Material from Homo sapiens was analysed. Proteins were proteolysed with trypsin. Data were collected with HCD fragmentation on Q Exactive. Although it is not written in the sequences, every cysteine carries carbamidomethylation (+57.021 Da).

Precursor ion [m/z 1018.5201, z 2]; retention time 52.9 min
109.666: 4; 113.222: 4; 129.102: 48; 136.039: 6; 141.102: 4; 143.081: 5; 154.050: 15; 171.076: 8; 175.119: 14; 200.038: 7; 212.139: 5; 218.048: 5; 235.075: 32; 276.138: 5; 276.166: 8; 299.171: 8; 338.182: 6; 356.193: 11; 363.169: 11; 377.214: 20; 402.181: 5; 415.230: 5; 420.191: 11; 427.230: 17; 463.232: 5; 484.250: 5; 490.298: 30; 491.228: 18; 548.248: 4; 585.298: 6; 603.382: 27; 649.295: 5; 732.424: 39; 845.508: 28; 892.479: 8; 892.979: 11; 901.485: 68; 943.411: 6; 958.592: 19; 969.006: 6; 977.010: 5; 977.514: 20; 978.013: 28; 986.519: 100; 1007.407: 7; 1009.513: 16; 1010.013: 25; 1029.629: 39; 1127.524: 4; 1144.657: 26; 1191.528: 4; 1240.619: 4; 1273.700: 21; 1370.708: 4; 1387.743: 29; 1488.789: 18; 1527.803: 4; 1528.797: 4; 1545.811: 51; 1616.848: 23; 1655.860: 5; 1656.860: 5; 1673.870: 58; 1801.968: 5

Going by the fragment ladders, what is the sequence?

Precursor m/z 1018.5201 at 2+ works out to 2035.026 Da neutral mass.

Here is the y series, read from the C-terminus and starting from water plus a proton (19.018):
y1 175.119: +156.101 = R
y2 276.166: +101.047 = T
y3 377.214: +101.048 = T
y4 490.298: +113.084 = L/I
y5 603.382: +113.084 = L/I
y6 732.424: +129.042 = E
y7 845.508: +113.084 = L/I
y8 958.592: +113.084 = L/I
y9 1029.629: +71.037 = A
y10 1144.657: +115.028 = D
y11 1273.700: +129.043 = E
y12 1387.743: +114.043 = N
y13 1488.789: +101.046 = T
y14 1545.811: +57.022 = G
y15 1616.848: +71.037 = A
y16 1673.870: +57.022 = G
y17 1801.968: +128.098 = K
Difference between MH+ and the last y ion: 234.06 = a gap that fits M(+15.99) + S (order open)

The b ladder begins at 1.007 (a proton) and is read from the N-terminus:
b2 235.075: +234.068 = a gap that fits M(+15.99) + S (order open)
b3 363.169: +128.094 = K
b4 420.191: +57.022 = G
b5 491.228: +71.037 = A
b6 548.248: +57.020 = G
b7 649.295: +101.047 = T
b(n) 1007.407: +358.112 = an unresolved gap
b(n) 1191.528: +184.121 = a gap that fits A + L/I (order open)

These singly charged ions give only part of the sequence: (234.068 Da)KGAGTNEDALLELLTTR. L stands for leucine or isoleucine, which have the same mass.

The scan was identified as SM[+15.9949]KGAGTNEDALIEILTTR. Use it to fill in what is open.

234.068 Da is SM[+15.9949], whose residues add up to 234.067.
Whole peptide: calculated 2035.026 Da, measured 2035.026.

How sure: 99%
Peaks accounted for: 171.076: b2-64; 175.119: y1; 235.075: b2; 276.138: internal M[+15.9949]K; 276.166: y2; 299.171: b3-64; 356.193: b4-64; 363.169: b3; 377.214: y3; 402.181: b4-18; 420.191: b4; 427.230: b5-64; 463.232: a5; 484.250: b6-64; 490.298: y4; 491.228: b5; 548.248: b6; 585.298: b7-64; 603.382: y5; 649.295: b7; 732.424: y6; 845.508: y7; 892.479: y17-18^2; 892.979: y17-17^2; 901.485: y17^2; 943.411: b10-64; 958.592: y8; 986.519: p-64^2; 1007.407: b10; 1009.513: p-18^2; 1010.013: p-17^2; 1029.629: y9; 1127.524: b12-64; 1144.657: y10; 1191.528: b12; 1240.619: b13-64; 1273.700: y11; 1370.708: y12-17; 1387.743: y12; 1488.789: y13; 1527.803: y14-18; 1528.797: y14-17; 1545.811: y14; 1616.848: y15; 1655.860: y16-18; 1656.860: y16-18 iso1; 1673.870: y16; 1801.968: y17